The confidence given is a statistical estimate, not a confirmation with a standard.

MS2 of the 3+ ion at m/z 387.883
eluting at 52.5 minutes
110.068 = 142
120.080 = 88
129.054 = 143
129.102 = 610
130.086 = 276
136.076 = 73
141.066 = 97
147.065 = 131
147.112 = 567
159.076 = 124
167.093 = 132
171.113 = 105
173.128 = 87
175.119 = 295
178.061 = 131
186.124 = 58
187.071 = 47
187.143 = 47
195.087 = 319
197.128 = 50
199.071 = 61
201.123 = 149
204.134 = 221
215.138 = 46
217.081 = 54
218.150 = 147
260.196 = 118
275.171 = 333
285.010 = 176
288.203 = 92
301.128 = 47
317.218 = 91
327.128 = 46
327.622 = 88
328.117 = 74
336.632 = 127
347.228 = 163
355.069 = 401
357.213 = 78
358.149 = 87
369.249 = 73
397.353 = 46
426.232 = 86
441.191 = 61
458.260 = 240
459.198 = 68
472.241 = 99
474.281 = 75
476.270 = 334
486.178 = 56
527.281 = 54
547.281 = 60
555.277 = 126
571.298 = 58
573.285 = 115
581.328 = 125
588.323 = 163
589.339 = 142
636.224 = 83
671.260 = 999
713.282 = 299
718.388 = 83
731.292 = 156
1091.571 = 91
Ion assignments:
y1 147.112
y2 260.196
y3 347.228
y4 476.270
b3 357.213
b4 472.241
b5 573.285
y1-H2O 129.102
y1-NH3 130.086
y4-H2O 458.260
b5-H2O 555.277
Plausible peptides:
  KVEDTLESLK (confident)
PTMs: none; Molecular formula: C50H88N12O19; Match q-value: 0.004; Precursor neutral mass: 1160.627 Da; Order not fixed by the main ion series: K1-E3

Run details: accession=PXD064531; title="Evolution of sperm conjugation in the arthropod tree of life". The sample: organism: Cuerna striata; material: spermatostyles (pooled from several males); extract: SDS-PAGE gel slice, in-gel tryptic digest; fraction: gel slice 2. Digestion was done with trypsin. Instrument of acquisition: Orbitrap Fusion Lumos.